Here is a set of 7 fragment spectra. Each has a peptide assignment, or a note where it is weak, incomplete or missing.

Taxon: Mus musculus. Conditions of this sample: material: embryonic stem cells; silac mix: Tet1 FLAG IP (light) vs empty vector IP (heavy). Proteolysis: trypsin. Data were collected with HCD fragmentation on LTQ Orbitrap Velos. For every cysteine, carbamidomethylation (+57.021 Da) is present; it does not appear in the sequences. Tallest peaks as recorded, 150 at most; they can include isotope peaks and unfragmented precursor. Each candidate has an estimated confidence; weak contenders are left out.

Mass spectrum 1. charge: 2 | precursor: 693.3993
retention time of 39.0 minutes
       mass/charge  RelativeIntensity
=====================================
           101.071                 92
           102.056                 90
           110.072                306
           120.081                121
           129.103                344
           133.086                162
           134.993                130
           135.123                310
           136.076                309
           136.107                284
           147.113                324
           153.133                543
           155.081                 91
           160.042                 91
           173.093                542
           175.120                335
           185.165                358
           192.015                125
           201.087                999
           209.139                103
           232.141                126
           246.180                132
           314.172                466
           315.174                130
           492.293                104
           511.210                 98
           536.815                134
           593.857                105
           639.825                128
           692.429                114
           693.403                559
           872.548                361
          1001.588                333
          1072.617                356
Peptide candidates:
* AELAETK[+6.0201]EELIK[+6.0201] | likely, 80%
Peaks accounted for: 153.133: y1, 872.548: y7, 1001.588: y8, 1072.617: y9, 536.815: y9^2+, 201.087: b2, 314.172: b3, 135.123: y1-H2O, 136.107: y1-NH3, 492.293: y8-H2O^2+, 173.093: a2, 693.403: precursor^2+, 102.056: imm. E, 315.174: b3 iso1

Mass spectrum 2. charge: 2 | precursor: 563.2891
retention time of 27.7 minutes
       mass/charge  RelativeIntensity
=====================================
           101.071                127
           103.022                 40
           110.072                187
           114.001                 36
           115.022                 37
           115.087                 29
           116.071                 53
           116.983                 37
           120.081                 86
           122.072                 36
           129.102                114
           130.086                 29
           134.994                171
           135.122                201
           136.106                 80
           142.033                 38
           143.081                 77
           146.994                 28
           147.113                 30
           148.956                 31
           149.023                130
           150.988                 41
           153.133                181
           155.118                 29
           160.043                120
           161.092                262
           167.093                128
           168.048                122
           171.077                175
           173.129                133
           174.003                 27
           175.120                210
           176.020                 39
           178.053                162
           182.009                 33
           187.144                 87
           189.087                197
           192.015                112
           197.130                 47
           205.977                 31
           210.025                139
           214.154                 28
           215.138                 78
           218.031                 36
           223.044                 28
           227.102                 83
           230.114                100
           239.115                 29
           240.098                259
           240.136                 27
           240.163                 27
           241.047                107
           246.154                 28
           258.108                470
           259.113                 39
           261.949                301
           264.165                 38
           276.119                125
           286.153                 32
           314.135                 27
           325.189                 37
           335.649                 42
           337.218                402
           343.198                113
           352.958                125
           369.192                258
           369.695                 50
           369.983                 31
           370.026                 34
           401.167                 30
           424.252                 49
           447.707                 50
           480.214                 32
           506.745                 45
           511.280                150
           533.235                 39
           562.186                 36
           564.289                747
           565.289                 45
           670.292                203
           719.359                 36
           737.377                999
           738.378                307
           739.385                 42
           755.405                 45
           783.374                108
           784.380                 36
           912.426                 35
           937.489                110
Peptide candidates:
* TSSLPESSPSK[+6.0201] | confident, 99%
Peaks accounted for: 153.133: y1, 240.163: y2, 337.218: y3, 424.252: y4, 511.280: y5, 737.377: y7, 369.192: y7^2+, 937.489: y9, 189.087: b2, 276.119: b3, 135.122: y1-H2O, 136.106: y1-NH3, 171.077: b2-H2O, 258.108: b3-H2O, 161.092: a2, 227.102: int. PE, 314.135: int. PES, 401.167: int. PESS, 259.113: b3-H2O iso1, 369.695: y7^2+ iso1, 738.378: y7 iso1, 739.385: y7 iso2

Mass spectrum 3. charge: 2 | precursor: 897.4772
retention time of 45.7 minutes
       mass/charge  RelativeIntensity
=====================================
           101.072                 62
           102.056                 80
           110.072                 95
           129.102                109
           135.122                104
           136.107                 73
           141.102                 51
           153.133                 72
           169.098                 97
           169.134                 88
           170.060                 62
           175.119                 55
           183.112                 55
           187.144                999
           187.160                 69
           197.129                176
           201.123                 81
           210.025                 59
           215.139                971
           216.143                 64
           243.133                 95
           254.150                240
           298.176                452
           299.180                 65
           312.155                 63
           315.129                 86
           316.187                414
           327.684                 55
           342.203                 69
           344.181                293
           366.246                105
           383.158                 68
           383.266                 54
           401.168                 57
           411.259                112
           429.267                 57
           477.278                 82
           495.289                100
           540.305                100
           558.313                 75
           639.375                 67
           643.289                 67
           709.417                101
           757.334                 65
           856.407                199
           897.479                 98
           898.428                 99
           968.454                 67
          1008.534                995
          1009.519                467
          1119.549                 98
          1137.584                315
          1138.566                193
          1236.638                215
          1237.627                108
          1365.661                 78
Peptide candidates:
* TITLEVEPSDTIENVK[+6.0201] | confident, 99%
Peaks accounted for: 153.133: y1, 366.246: y3, 495.289: y4, 709.417: y6, 1008.534: y9, 1137.584: y10, 1236.638: y11, 1365.661: y12, 215.139: b2, 316.187: b3, 429.267: b4, 558.313: b5, 135.122: y1-H2O, 136.107: y1-NH3, 477.278: y4-H2O, 1119.549: y10-H2O, 197.129: b2-H2O, 298.176: b3-H2O, 411.259: b4-H2O, 540.305: b5-H2O, 639.375: b6-H2O, 187.144: a2, 897.479: precursor^2+, 243.133: int. LE, 342.203: int. LEV, 344.181: int. TLE, 401.168: int. PSDT, 102.056: imm. E, 216.143: b2 iso1, 299.180: b3-H2O iso1

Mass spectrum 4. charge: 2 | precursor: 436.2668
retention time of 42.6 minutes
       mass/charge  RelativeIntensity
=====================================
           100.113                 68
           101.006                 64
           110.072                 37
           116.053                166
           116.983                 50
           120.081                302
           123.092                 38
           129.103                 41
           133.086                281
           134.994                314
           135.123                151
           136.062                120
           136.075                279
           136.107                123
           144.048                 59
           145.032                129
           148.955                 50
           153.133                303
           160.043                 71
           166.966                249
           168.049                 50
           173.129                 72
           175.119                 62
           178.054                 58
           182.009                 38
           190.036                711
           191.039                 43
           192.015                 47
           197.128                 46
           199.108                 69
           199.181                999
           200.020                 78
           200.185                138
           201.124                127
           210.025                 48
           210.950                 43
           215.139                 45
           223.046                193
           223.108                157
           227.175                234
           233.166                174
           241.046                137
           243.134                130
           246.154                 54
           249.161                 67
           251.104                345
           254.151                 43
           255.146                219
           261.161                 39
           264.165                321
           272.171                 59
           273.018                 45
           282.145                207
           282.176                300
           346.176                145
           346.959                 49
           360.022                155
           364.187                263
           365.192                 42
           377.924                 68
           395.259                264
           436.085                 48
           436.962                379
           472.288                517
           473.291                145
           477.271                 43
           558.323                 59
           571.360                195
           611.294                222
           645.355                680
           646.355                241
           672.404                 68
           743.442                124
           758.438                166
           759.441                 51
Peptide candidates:
* LLSYLEK[+6.0201] | confident, 99%
Peaks accounted for: 153.133: y1, 282.176: y2, 395.259: y3, 558.323: y4, 645.355: y5, 758.438: y6, 227.175: b2, 477.271: b4, 135.123: y1-H2O, 136.107: y1-NH3, 264.165: y2-H2O, 199.181: a2, 346.176: int. LSY-H2O, 364.187: int. LSY, 136.075: imm. Y, 200.185: a2 iso1, 365.192: int. LSY iso1, 646.355: y5 iso1, 759.441: y6 iso1

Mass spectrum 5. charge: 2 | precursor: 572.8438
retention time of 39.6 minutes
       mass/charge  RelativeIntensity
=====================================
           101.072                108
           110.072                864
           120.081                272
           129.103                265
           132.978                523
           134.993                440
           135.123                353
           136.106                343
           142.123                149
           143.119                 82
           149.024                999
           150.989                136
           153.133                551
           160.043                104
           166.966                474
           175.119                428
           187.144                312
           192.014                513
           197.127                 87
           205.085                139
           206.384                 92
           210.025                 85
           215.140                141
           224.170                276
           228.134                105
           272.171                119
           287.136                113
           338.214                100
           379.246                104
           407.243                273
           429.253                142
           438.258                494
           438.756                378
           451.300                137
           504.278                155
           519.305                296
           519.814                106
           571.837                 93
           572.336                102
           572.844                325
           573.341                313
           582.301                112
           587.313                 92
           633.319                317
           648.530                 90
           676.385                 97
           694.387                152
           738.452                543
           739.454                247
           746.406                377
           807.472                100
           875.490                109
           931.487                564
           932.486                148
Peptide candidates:
* LGVHSSILNAK[+6.0201] | confident, 99%
Peaks accounted for: 153.133: y1, 224.170: y2, 338.214: y3, 451.300: y4, 738.452: y7, 875.490: y8, 438.258: y8^2+, 407.243: b4, 694.387: b7, 807.472: b8, 135.123: y1-H2O, 136.106: y1-NH3, 429.253: y8-H2O^2+, 676.385: b7-H2O, 143.119: a2, 379.246: a4, 572.844: precursor^2+, 110.072: imm. H, 438.756: y8^2+ iso1, 573.341: precursor^2+ iso1, 739.454: y7 iso1

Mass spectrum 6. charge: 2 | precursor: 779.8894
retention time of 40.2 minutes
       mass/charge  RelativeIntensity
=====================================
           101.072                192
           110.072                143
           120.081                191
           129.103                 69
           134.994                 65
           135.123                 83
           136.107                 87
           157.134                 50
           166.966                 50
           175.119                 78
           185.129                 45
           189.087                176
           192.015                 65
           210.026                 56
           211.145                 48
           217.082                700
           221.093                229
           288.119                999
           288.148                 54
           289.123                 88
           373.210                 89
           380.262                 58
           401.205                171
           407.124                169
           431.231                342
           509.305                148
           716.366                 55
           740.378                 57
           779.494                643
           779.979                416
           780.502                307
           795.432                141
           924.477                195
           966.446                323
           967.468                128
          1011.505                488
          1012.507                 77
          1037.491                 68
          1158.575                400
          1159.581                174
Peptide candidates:
* SEALFSESAQEQVK[+6.0201] | confident, 99%
Peaks accounted for: 380.262: y3, 509.305: y4, 795.432: y7, 924.477: y8, 1011.505: y9, 1158.575: y10, 217.082: b2, 288.119: b3, 401.205: b4, 135.123: y1-H2O, 136.107: y1-NH3, 189.087: a2, 373.210: a4, 157.134: int. AL-CO, 185.129: int. AL, 101.072: imm. Q, 120.081: imm. F, 289.123: b3 iso1, 1012.507: y9 iso1, 1159.581: y10 iso1

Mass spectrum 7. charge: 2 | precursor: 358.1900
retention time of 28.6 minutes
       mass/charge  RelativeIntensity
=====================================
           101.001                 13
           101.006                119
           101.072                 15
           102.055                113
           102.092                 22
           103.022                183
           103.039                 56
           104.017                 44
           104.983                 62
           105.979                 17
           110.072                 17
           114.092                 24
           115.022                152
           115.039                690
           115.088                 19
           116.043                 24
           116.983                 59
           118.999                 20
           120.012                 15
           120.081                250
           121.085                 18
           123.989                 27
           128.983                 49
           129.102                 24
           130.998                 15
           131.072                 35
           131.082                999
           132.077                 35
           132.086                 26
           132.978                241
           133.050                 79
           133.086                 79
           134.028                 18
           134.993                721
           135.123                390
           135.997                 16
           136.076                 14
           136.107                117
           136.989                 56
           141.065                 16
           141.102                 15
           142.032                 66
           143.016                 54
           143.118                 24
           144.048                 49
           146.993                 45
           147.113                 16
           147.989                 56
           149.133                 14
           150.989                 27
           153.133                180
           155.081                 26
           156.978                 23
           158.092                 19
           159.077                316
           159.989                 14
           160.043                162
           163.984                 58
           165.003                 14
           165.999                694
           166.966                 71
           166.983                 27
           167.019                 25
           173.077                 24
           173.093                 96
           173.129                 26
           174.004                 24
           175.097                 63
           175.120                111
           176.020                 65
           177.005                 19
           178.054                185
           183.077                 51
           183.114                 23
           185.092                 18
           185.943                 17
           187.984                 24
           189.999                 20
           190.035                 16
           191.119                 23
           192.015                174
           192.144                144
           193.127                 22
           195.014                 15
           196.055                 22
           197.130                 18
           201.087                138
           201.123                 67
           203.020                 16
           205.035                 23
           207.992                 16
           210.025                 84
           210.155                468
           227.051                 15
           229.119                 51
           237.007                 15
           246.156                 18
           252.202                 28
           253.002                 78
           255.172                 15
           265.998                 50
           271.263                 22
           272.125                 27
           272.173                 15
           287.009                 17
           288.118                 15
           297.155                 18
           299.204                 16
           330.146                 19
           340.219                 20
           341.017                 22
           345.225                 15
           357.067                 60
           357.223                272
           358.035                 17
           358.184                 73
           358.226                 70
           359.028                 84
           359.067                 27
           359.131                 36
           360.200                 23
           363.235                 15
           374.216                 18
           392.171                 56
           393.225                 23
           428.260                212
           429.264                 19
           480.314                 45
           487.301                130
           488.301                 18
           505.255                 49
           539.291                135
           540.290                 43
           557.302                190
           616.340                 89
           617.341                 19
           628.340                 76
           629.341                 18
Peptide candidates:
* SAEAFGK[+6.0201] | confident, 99%
Peaks accounted for: 153.133: y1, 210.155: y2, 428.260: y4, 557.302: y5, 628.340: y6, 159.077: b2, 288.118: b3, 135.123: y1-H2O, 136.107: y1-NH3, 192.144: y2-H2O, 193.127: y2-NH3, 539.291: y5-H2O, 141.065: b2-H2O, 131.082: a2, 272.125: int. AEA, 102.055: imm. E, 120.081: imm. F, 121.085: imm. F iso1, 132.086: a2 iso1, 429.264: y4 iso1, 540.290: y5-H2O iso1, 629.341: y6 iso1